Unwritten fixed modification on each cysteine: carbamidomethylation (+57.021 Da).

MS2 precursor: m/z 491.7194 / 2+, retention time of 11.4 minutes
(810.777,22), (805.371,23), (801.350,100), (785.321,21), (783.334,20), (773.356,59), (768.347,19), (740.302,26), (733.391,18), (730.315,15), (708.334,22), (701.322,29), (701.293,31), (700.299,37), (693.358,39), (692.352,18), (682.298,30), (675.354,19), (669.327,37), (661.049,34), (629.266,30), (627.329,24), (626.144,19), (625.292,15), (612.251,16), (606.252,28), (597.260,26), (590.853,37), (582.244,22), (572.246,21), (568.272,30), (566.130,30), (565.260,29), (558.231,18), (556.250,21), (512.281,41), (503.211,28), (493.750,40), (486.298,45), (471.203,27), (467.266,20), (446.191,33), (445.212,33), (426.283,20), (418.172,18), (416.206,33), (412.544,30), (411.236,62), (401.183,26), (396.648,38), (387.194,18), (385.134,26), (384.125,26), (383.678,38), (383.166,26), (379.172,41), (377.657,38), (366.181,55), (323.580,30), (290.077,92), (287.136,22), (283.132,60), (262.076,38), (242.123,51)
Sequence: CEKPGGATY, 98%
Modified residues: only the fixed ones
Precursor error: +1.7 ppm
From protein: Uncharacterized protein (CCNA_01533, A0A0H3C7L3)
Location: 181-189
Neutral mass: 981.424 Da
Order taken from the database: C1-E2, P4-G5
Marked peaks:
(810.777,22) [none], (805.371,23) [y8-17], (801.350,100) [b8], (785.321,21) [none], (783.334,20) [b8-18], (773.356,59) [a8], (768.347,19) [none], (740.302,26) [none], (733.391,18) [none], (730.315,15) [none], (708.334,22) [none], (701.322,29) [none], (701.293,31) [none], (700.299,37) [b7], (693.358,39) [y7], (692.352,18) [none], (682.298,30) [b7-18], (675.354,19) [y7-18], (669.327,37) [none], (661.049,34) [none], (629.266,30) [b6], (627.329,24) [none], (626.144,19) [none], (625.292,15) [none], (612.251,16) [b6-17], (606.252,28) [none], (597.260,26) [none], (590.853,37) [none], (582.244,22) [none], (572.246,21) [b5], (568.272,30) [none], (566.130,30) [none], (565.260,29) [y6], (558.231,18) [none], (556.250,21) [none], (512.281,41) [none], (503.211,28) [none], (493.750,40) [none], (486.298,45) [none], (471.203,27) [none], (467.266,20) [none], (446.191,33) [none], (445.212,33) [none], (426.283,20) [none], (418.172,18) [b3], (416.206,33) [none], (412.544,30) [none], (411.236,62) [none], (401.183,26) [b8(2+)], (396.648,38) [none], (387.194,18) [none], (385.134,26) [none], (384.125,26) [none], (383.678,38) [none], (383.166,26) [none], (379.172,41) [none], (377.657,38) [none], (366.181,55) [none], (323.580,30) [none], (290.077,92) [b2], (287.136,22) [none], (283.132,60) [y2], (262.076,38) [none], (242.123,51) [none]

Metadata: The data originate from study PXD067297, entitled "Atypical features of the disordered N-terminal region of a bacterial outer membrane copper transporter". The sample is from Caulobacter vibrioides NA1000. Experimental condition: strain: NA1000; medium: PYE. The protease here was trypsin. The mass spectrometer used for acquisition was timsTOF Pro.